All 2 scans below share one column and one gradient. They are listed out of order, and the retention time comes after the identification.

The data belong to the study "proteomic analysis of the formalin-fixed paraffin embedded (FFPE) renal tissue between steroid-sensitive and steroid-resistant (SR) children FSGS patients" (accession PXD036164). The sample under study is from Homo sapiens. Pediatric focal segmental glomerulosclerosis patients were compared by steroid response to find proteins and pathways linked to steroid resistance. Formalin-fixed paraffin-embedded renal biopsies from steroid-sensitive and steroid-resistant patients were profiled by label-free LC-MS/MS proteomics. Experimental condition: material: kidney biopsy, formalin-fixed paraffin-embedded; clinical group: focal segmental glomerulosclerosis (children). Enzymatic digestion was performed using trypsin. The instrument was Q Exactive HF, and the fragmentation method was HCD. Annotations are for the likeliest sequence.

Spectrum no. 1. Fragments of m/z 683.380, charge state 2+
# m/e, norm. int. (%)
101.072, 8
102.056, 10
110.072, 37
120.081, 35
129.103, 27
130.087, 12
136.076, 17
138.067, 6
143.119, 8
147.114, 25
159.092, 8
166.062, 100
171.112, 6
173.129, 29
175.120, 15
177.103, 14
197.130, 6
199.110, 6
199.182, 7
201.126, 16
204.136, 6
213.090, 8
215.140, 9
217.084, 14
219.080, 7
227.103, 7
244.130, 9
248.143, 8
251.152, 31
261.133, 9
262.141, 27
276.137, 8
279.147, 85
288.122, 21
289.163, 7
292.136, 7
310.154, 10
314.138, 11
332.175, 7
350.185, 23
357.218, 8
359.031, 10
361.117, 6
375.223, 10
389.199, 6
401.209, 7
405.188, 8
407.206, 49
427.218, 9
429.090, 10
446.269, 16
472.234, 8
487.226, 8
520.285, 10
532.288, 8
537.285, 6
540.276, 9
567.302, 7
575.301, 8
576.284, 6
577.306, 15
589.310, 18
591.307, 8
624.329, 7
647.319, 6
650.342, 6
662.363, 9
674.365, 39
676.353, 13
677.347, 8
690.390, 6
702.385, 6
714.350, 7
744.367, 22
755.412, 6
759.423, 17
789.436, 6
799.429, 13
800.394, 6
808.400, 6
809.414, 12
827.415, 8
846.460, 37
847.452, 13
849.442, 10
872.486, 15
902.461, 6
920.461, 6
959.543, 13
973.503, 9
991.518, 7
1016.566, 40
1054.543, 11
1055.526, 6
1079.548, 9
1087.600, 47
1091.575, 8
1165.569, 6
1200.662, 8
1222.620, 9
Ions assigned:
mz,ion
147.114,y1
262.141,y2
375.223,y3
446.269,y4
575.301,y5
676.353,y6
789.436,y7
846.460,y8
959.543,y9
1016.566,y10
1087.600,y11
1200.662,y12
166.062,b1
279.147,b2
350.185,b3
407.206,b4
520.285,b5
577.306,b6
289.163,b6 2+
690.390,b7
991.518,b10
129.103,y1-H2O
130.087,y1-NH3
244.130,y2-H2O
357.218,y3-H2O
261.133,b2-H2O
332.175,b3-H2O
389.199,b4-H2O
902.461,b9-H2O
973.503,b10-H2O
138.067,a1
251.152,a2
674.365,p-H2O 2+
143.119,int GL-CO
171.112,int GL
197.130,int LT-H2O
215.140,int LT
102.056,imm. E
110.072,imm. H
Rank 1: (+27.99)-HLAGLGLTEAIDK - 90%
Retention time: 44.9 min

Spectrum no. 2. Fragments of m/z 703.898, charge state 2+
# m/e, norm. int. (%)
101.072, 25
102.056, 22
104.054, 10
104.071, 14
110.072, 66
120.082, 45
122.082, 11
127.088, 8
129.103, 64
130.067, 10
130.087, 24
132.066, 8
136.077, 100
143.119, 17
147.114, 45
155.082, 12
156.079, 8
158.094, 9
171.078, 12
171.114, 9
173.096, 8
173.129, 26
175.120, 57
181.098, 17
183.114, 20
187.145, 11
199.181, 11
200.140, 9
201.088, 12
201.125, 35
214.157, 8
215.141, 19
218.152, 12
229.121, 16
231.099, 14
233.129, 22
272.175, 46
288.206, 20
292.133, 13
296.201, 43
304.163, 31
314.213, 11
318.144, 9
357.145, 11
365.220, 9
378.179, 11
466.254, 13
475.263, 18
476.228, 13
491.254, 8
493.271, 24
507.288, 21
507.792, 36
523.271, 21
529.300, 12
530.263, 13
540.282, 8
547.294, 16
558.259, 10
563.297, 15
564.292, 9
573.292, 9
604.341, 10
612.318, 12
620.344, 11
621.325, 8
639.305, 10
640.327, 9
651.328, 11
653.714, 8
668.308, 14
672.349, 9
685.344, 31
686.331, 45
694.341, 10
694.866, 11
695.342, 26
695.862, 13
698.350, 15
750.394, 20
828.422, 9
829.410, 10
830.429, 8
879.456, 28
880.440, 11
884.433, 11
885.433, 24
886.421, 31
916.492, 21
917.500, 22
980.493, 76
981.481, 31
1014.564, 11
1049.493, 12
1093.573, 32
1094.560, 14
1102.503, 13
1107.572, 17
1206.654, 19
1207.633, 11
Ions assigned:
mz,ion
175.120,y1
272.175,y2
466.254,y3
523.271,y4
750.394,y6
879.456,y7
980.493,y8
1093.573,y9
547.294,y9 2+
1206.654,y10
201.125,b2
314.213,b3
158.094,y1-NH3
183.114,b2-H2O
296.201,b3-H2O
173.129,a2
102.056,imm. E
110.072,imm. H
Rank 1: VTLITENLGH(+57.02)PR - 90%
Retention time: 24.8 min